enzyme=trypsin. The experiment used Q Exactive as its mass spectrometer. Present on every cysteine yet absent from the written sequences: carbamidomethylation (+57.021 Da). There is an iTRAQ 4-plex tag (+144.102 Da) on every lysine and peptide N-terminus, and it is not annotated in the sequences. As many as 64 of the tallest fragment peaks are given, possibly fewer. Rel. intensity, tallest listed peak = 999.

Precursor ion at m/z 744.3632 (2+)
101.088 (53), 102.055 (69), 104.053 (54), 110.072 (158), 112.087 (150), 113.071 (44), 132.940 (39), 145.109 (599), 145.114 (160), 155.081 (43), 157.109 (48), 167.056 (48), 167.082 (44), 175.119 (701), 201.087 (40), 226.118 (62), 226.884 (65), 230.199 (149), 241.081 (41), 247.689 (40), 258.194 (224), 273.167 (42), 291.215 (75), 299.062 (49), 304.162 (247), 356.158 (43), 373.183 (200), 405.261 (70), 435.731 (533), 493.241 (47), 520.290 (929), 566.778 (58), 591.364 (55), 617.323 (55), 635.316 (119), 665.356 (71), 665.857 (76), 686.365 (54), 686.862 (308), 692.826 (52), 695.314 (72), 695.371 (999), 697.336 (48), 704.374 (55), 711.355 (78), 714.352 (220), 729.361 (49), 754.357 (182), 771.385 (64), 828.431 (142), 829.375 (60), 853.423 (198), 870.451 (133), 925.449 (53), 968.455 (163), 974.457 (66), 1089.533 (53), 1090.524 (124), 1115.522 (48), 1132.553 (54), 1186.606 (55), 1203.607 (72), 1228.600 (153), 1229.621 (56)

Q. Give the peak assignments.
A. 175.119 = y1; 304.162 = y2; 258.194 = b1; 405.261 = b2; 520.290 = b3; 157.109 = y1-H2O; 373.183 = y3-H3PO4; 771.385 = y7-H3PO4; 870.451 = y8-H3PO4; 435.731 = y8-H3PO4++; 493.241 = y9-H3PO4++; 1132.553 = y10-H3PO4; 566.778 = y10-H3PO4++; 230.199 = a1; 695.371 = precursor-H3PO4++; 102.055 = immonium E; 112.087 = immonium R-NH3; 145.109 = cleaved tag

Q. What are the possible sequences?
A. LFDVGGQRS(+79.97)ER
Est. probability: 99%